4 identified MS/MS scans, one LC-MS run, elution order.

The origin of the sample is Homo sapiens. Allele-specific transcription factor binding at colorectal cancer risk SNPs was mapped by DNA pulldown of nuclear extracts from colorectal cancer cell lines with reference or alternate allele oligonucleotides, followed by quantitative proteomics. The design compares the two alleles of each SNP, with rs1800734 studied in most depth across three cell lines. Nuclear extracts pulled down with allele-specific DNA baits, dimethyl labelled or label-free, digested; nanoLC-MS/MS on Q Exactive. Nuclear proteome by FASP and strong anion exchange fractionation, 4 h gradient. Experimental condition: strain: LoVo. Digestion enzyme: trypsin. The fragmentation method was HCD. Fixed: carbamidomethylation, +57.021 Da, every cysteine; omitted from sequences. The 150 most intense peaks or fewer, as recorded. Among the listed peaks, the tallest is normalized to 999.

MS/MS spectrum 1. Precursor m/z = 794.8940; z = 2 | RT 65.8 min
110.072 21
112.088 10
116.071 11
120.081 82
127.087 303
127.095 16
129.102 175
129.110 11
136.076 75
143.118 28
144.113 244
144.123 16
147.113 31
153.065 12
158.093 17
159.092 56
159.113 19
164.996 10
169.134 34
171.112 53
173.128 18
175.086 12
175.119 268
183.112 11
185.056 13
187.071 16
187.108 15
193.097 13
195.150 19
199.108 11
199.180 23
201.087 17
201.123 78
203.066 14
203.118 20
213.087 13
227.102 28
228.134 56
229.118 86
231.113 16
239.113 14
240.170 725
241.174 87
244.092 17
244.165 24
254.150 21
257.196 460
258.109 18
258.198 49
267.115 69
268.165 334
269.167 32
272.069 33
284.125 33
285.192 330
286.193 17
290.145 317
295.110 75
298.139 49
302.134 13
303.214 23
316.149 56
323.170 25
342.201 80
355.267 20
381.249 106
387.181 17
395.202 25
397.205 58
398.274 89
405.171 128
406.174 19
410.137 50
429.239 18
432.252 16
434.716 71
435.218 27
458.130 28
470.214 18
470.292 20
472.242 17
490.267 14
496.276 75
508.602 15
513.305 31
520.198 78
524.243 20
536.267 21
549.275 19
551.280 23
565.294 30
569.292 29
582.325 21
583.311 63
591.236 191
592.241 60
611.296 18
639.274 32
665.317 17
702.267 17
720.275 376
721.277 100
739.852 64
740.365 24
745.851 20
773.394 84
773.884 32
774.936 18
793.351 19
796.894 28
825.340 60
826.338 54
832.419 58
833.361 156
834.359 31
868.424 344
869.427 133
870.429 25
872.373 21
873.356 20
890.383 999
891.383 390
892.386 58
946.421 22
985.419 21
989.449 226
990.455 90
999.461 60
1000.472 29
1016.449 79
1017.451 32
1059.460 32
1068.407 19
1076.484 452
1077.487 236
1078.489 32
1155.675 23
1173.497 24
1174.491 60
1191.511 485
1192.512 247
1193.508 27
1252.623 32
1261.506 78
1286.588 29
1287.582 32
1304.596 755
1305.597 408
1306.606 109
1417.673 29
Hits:
1. (+43.01)-KILDSVGIEADDDR (98%)
Matched intensity: 68% | Taxon: Homo sapiens
Annotation: R-NH3 immonium (112.088), int GI-CO (143.118), a1 (144.113), y1-NH3 (158.093), int SV-CO (159.113), int GI (171.112), y1 (175.119), int DS-H2O (185.056), int AD (187.071), int SV (187.108), int EA (201.087), int LD-CO (201.123), int DS (203.066), int LD (229.118), a2 (257.196), a2 isotope (258.198), b2-NH3 (268.165), b2-NH3 isotope (269.167), int DSV-H2O (284.125), b2 (285.192), b2 isotope (286.193), y2 (290.145), int LDS-H2O (298.139), int DSV (302.134), int LDS (316.149), int ILD (342.201), b3-NH3 (381.249), b3 (398.274), y3 (405.171), y3 isotope (406.174), b4-NH3 (496.276), b4 (513.305), y4 (520.198), b5-H2O (582.325), b5-NH3 (583.311), y5 (591.236), y5 isotope (592.241), y6-H2O (702.267), y6 (720.275), y6 isotope (721.277), y7 (833.361), y7 isotope (834.359), y8-H2O (872.373), y8-NH3 (873.356), y8 (890.383), y8 isotope (891.383), y8 2nd isotope (892.386), y9 (989.449), y9 isotope (990.455), y10-NH3 (1059.460), y10 (1076.484), y10 isotope (1077.487), y10 2nd isotope (1078.489), y11-H2O (1173.497), y11-NH3 (1174.491), y11 (1191.511), y11 isotope (1192.512), y11 2nd isotope (1193.508), y12-H2O (1286.588), y12-H2O isotope (1287.582), y12 (1304.596), y12 isotope (1305.597), y12 2nd isotope (1306.606), y13 (1417.673)

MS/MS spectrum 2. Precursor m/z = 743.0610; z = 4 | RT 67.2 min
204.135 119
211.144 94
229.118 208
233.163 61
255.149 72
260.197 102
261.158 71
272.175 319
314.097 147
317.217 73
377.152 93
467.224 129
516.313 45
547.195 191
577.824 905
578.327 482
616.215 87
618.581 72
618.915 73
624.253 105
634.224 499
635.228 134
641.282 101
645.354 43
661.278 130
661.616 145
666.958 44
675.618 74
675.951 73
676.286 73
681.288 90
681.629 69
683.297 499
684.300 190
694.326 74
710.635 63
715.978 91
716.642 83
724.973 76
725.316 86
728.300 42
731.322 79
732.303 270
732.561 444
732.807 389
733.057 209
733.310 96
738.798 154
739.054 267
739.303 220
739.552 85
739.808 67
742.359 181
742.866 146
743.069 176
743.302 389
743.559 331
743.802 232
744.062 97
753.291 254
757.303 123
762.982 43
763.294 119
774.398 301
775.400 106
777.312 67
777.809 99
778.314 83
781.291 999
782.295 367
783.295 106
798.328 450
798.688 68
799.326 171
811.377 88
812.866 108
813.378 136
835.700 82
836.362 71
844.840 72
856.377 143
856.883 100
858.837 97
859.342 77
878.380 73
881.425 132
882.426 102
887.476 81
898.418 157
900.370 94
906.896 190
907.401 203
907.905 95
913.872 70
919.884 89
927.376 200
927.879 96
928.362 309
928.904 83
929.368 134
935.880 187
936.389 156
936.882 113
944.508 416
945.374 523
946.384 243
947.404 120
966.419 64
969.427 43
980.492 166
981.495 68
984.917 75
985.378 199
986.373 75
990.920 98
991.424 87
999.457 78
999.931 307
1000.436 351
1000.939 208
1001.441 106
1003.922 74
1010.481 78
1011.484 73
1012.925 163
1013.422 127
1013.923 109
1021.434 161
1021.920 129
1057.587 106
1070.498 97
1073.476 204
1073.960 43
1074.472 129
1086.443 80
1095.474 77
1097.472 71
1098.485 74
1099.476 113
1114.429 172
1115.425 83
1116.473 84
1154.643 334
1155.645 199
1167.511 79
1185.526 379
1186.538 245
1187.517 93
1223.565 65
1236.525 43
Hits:
1. CRDDSFFGETSHNYHK(+43.01)FDSEYER (99%)
Matched intensity: 34% | Taxon: Homo sapiens
Annotation: y3 (467.224), b4 (547.195), b5-H2O (616.215), b15+++ (618.581), b15+++ isotope (618.915), b5 (634.224), b5 isotope (635.228), b16+++ (675.618), b16+++ isotope (675.951), b16+++ 2nd isotope (676.286), y16+++ (681.288), y5 (683.297), y5 isotope (684.300), p-NH3++++ (738.798), p-NH3++++ isotope (739.054), p-NH3++++ 2nd isotope (739.303), p-NH3++++ 3rd isotope (739.552), b18+++ (762.982), b6-H2O (763.294), b13++ (777.312), b13++ isotope (777.809), b13++ 2nd isotope (778.314), b6 (781.291), b6 isotope (782.295), b6 2nd isotope (783.295), y6 (798.328), y6 isotope (799.326), b14++ (858.837), b14++ isotope (859.342), a7 (900.370), y14-NH3++ (919.884), b15++ (927.376), b15++ isotope (927.879), b7 (928.362), b7 isotope (929.368), b8 (985.378), b8 isotope (986.373), b16-H2O++ (1003.922), b16++ (1012.925), b16++ isotope (1013.422), b16++ 2nd isotope (1013.923), y16++ (1021.434), b17++ (1086.443), y8-H2O (1098.485), y8-NH3 (1099.476), b9 (1114.429), b9 isotope (1115.425), y8 (1116.473), y9-NH3 (1236.525)

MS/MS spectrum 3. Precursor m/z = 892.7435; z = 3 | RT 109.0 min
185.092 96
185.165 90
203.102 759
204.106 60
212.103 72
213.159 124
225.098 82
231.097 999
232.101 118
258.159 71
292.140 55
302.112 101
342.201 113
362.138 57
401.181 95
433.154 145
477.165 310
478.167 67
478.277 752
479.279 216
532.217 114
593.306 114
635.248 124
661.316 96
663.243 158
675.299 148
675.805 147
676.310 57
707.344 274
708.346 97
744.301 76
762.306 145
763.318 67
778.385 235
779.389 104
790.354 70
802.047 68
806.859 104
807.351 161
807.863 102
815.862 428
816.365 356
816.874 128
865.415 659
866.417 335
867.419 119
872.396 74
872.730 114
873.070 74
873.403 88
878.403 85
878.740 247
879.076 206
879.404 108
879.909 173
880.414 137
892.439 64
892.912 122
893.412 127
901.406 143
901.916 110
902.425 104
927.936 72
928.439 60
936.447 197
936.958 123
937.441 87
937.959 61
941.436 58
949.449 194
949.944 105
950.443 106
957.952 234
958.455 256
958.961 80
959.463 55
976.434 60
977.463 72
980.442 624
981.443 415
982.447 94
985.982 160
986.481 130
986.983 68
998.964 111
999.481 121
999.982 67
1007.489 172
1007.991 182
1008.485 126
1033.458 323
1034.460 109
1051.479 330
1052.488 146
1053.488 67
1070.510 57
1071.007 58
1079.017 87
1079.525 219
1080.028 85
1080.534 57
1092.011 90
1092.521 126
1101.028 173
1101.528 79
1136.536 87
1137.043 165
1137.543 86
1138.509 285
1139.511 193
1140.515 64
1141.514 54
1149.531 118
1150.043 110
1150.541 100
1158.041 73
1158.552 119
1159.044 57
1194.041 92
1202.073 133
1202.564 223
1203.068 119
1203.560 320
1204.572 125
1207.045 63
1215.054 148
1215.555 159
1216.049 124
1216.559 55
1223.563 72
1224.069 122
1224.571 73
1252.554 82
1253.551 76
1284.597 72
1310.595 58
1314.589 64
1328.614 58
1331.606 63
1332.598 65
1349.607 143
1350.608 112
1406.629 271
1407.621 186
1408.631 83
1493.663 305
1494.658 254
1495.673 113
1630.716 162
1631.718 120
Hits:
1. TEMDWVLK(+43.01)HSGPNSADSANDGFVR (99%)
Matched intensity: 68% | Taxon: Homo sapiens
Annotation: int VL-CO (185.165), a2 (203.102), a2 isotope (204.106), int PN (212.103), int VL (213.159), int HS (225.098), b2 (231.097), b2 isotope (232.101), int DW (302.112), b3 (362.138), int DWV (401.181), int MDW (433.154), b4 (477.165), b4 isotope (478.167), y4 (478.277), y4 isotope (479.279), y5 (593.306), a5 (635.248), b5 (663.243), y6 (707.344), y6 isotope (708.346), b6-H2O (744.301), b6 (762.306), y7 (778.385), y7 isotope (779.389), y16-H2O++ (806.859), y16-NH3++ (807.351), y16++ (815.862), y16++ isotope (816.365), y16++ 2nd isotope (816.874), y8 (865.415), y8 isotope (866.417), y8 2nd isotope (867.419), y17++ (901.406), y17++ isotope (901.916), y17++ 2nd isotope (902.425), y18-NH3++ (949.449), y18-NH3++ isotope (949.944), y18-NH3++ 2nd isotope (950.443), y18++ (957.952), y18++ isotope (958.455), y18++ 2nd isotope (958.961), y18++ 3rd isotope (959.463), b18-H2O++ (976.434), y9 (980.442), y9 isotope (981.443), y9 2nd isotope (982.447), y19++ (1007.489), y19++ isotope (1007.991), y19++ 2nd isotope (1008.485), y10 (1051.479), y10 isotope (1052.488), y10 2nd isotope (1053.488), y20-NH3++ (1092.011), y20-NH3++ isotope (1092.521), y11 (1138.509), y11 isotope (1139.511), y11 2nd isotope (1140.515), y11 3rd isotope (1141.514), y21-NH3++ (1149.531), y21-NH3++ isotope (1150.043), y21-NH3++ 2nd isotope (1150.541), y21++ (1158.041), y21++ isotope (1158.552), y21++ 2nd isotope (1159.044), y22-NH3++ (1215.054), y22-NH3++ isotope (1215.555), y22-NH3++ 2nd isotope (1216.049), y22-NH3++ 3rd isotope (1216.559), y22++ (1223.563), y22++ isotope (1224.069), y22++ 2nd isotope (1224.571), y12 (1252.554), y12 isotope (1253.551), y13-H2O (1331.606), y13 (1349.607), y13 isotope (1350.608), y14 (1406.629), y14 isotope (1407.621), y14 2nd isotope (1408.631), y15 (1493.663), y15 isotope (1494.658), y15 2nd isotope (1495.673), y16 (1630.716), y16 isotope (1631.718)

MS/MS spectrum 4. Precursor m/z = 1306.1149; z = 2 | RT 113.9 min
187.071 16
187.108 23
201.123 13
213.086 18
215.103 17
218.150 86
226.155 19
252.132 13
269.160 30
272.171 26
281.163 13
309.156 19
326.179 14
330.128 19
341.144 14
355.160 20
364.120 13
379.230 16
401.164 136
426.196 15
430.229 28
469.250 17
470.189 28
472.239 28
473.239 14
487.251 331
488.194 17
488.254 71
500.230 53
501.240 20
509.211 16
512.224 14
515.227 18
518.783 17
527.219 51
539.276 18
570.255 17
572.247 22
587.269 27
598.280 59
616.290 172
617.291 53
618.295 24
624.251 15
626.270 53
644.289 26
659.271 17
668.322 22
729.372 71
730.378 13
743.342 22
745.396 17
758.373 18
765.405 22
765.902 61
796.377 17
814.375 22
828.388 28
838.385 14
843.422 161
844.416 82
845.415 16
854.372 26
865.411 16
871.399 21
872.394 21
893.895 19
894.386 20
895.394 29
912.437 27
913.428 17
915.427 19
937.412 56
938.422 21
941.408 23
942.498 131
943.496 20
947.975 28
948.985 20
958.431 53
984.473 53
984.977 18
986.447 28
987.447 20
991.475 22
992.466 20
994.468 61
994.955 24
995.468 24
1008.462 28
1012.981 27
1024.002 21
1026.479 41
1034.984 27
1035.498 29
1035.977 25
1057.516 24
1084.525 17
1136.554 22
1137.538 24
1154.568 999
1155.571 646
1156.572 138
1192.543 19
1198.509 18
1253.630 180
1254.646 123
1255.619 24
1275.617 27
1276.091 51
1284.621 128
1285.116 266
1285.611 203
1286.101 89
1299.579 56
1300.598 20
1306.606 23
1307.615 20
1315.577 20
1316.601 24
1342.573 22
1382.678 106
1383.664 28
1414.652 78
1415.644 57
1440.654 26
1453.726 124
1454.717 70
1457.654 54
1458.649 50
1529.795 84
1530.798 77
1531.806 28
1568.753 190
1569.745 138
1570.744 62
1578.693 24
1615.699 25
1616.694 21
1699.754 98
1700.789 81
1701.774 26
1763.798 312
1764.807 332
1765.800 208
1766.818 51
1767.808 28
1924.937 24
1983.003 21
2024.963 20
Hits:
1. ADVDVSGPK(+43.01)MDAEVPDVNIEGPDAK (99%)
Matched intensity: 52% | Taxon: Homo sapiens
Annotation: b2 (187.071), int VS (187.108), y2-NH3 (201.123), int PD (213.086), int DV (215.103), y2 (218.150), int PK(+43.01) (269.160), int DVD (330.128), int GPDA (341.144), b4 (401.164), int PDVN (426.196), y4 (430.229), a5 (472.239), a5 isotope (473.239), y5 (487.251), y5 isotope (488.254), b5 (500.230), int PK(+43.01)MD (515.227), b6 (587.269), y6-H2O (598.280), y6 (616.290), y6 isotope (617.291), y6 2nd isotope (618.295), b7-H2O (626.270), b7 (644.289), int PDVNIE (668.322), y7 (729.372), y7 isotope (730.378), y8 (843.422), b9 (912.437), y9 (942.498), y9 isotope (943.496), y18++ (984.473), y18++ isotope (984.977), y19++ (1012.981), y10 (1057.516), y11-H2O (1136.554), y11-NH3 (1137.538), y11 (1154.568), y11 isotope (1155.571), y11 2nd isotope (1156.572), y12 (1253.630), y13 (1382.678), y14 (1453.726), b14 (1457.654), b14 isotope (1458.649), y15 (1568.753), y15 isotope (1569.745), y15 2nd isotope (1570.744), y19 (2024.963)